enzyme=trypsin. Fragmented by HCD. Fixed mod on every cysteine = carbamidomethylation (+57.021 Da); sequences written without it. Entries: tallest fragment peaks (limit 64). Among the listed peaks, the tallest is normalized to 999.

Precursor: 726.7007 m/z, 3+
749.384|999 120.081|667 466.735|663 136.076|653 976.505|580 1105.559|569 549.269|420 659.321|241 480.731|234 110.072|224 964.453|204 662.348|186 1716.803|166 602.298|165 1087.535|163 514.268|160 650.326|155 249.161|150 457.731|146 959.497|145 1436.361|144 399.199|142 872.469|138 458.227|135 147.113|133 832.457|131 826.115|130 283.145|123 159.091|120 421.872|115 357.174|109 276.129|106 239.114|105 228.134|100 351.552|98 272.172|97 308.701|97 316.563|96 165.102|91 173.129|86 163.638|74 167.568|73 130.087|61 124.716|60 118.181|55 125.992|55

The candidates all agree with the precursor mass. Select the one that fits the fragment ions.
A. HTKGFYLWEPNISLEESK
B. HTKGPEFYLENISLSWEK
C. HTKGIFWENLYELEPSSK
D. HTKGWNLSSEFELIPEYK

Answer: B
A count of matched b and y ions gives 2 for A, 10 for B, 2 for C and 2 for D.

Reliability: very high, 99%
Peak assignments: {"147.113": "y(1)", "549.269": "y(4)", "662.348": "y(5)", "749.384": "y(6)", "976.505": "y(8)", "1105.559": "y(9)", "239.114": "b(2)", "650.326": "b(6)", "399.199": "b(7)++", "480.731": "b(8)++", "130.087": "y(1)-NH3", "959.497": "y(8)-NH3", "1087.535": "y(9)-H2O", "228.134": "int(NI)", "357.174": "int(LEN)", "110.072": "Imm-H", "120.081": "Imm-F", "136.076": "Imm-Y", "159.091": "Imm-W"}